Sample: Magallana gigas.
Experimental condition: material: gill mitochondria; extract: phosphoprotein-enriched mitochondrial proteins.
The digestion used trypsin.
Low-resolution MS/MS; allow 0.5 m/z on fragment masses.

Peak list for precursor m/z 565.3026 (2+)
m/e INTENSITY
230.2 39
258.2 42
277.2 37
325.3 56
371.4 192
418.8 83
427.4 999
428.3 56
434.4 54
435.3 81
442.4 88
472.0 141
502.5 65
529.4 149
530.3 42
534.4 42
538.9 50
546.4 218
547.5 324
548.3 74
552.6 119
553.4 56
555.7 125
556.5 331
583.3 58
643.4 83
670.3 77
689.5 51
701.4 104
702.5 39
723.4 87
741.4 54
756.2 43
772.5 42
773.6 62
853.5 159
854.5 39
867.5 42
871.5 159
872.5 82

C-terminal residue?
R, that is, arginine.

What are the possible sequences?
EFPLNSAPVR (0.99)

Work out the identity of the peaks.
277.2 b2
371.4 y3
427.4 y8(2+)
442.4 y4
529.4 y5
530.3 y5 M+1
556.5 p-H2O(2+)
583.3 b5-H2O
643.4 y6
670.3 b6-H2O
741.4 b7-H2O
853.5 y8
854.5 y8 M+1

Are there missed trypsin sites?
Missed sites: 0.